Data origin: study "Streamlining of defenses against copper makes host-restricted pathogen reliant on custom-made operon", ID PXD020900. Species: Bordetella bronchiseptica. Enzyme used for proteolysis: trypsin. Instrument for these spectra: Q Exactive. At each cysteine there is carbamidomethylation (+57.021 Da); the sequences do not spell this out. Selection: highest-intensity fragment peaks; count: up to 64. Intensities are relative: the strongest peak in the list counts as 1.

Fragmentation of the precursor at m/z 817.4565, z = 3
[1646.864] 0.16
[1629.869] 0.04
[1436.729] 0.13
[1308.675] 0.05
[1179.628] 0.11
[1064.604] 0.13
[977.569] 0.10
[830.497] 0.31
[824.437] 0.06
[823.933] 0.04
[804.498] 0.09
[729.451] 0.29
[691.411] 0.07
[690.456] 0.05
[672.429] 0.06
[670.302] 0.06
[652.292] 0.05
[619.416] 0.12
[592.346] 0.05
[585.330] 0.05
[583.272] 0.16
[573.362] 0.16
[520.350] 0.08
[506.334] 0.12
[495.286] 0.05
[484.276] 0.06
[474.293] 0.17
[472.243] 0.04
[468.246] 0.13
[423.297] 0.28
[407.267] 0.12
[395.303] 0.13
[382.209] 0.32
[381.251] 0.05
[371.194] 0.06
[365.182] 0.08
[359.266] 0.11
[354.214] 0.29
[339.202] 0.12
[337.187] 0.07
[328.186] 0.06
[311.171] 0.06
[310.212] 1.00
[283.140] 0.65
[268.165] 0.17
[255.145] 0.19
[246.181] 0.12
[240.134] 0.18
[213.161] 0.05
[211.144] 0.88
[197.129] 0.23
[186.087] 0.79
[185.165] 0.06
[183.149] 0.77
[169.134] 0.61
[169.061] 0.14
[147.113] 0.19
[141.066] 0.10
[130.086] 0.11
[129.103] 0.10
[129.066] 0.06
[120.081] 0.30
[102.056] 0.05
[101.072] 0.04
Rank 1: ANPVPIVIPIGAEDSFTGVVDLVK (99%)
Molecular formula: C113H184N26O34
Share of listed intensity explained: 92%
Organism: Bordetella bronchiseptica
Neutral mass: 2449.348 Da
Fragment assignments: y1 147.113 | y2 246.181 | y3 359.266 | y4 474.293 | y5 573.362 | y6 672.429 | y7 729.451 | y8 830.497 | y9 977.569 | y10 1064.604 | y11 1179.628 | y12 1308.675 | y14 1436.729 | y16 1646.864 | y16^2+ 823.933 | b2 186.087 | b3 283.140 | b4 382.209 | b6 592.346 | b7 691.411 | b8 804.498 | y1-H2O 129.103 | y1-NH3 130.086 | b2-NH3 169.061 | b4-NH3 365.182 | a3 255.145 | a4 354.214 | int GA-CO 101.072 | int GA 129.066 | int PV-CO 169.134 | int PI-CO 183.149 | int IV-CO 185.165 | int PV 197.129 | int PI 211.144 | int IV 213.161 | int PIG 268.165 | int VPI 310.212 | int NPV 311.171 | int VDL 328.186 | int PIGA 339.202 | int IGAE 371.194 | int IPIG 381.251 | int PVPI 407.267 | int PIVI 423.297 | int PIGAE 468.246 | int PVPIV 506.334 | int PIVIP 520.350 | int PIGAED 583.272 | int PVPIVI 619.416 | Imm-E 102.056 | Imm-F 120.081 | y16^2+ 13C 824.437